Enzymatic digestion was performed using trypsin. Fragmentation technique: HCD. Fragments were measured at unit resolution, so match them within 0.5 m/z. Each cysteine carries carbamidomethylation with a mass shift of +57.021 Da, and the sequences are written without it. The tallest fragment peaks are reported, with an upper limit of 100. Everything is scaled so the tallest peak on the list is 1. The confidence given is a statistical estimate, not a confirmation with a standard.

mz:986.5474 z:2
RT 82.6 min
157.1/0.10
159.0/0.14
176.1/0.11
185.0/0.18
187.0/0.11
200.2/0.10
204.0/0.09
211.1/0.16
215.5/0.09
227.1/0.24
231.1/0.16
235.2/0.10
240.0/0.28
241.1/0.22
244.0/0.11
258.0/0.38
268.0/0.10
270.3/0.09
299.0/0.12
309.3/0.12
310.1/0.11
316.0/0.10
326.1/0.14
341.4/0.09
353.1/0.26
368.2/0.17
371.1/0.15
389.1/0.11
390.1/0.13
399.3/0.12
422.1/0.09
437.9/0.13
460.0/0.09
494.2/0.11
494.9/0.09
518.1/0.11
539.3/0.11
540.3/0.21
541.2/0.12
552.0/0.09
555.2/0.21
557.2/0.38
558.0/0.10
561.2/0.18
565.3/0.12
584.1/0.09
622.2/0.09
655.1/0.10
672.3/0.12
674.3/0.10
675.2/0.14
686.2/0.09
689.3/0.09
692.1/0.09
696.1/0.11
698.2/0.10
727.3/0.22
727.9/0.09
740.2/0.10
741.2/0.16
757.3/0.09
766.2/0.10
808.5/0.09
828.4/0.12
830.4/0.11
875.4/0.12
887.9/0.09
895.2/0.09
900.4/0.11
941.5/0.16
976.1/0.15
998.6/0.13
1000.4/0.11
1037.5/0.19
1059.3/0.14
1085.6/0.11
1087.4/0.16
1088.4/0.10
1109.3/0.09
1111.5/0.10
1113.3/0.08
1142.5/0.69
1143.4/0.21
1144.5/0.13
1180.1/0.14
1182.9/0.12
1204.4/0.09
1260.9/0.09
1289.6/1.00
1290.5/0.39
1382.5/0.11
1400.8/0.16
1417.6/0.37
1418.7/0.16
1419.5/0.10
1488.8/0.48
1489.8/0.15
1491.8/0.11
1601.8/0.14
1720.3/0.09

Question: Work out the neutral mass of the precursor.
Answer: The expression (m/z − 1.00728) × 2 evaluates to 1971.080 Da.

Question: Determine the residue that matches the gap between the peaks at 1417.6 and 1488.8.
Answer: A residue mass of 71.0, that of alanine (A), matches the observed gap of 71.2.

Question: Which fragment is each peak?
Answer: y3+ (389.1) | y4+ (460.0) | y5+ (557.2) | y7+ (727.3) | y9+ (941.5) | y10+ (998.6) | y11+ (1085.6) | y12+ (1142.5) | y13+ (1289.6) | y14+ (1417.6) | y15+ (1488.8) | y16+ (1601.8) | b2+ (258.0) | b3+ (371.1) | b5+ (555.2) | b7+ (830.4) | b2-H2O+ (240.0) | b3-H2O+ (353.1) | y5+ 13C (558.0) | y12+ 13C (1143.4) | y13+ 13C (1290.5) | y14+ 13C (1418.7) | y15+ 13C (1489.8)

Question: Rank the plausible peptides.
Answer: EQLLAQFGSGTLGLPALTR [very strong, 99%]

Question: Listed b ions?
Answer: b2, b3, b5 and b7.

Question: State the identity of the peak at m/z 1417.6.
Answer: m/z 1417.6 is assigned as y14+, that is, the last 14 residues (QFGSGTLGLPALTR), charge 1+.

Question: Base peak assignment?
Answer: The peak at m/z 1289.6 comes from y13+, that is, the last 13 residues (FGSGTLGLPALTR), charge 1+.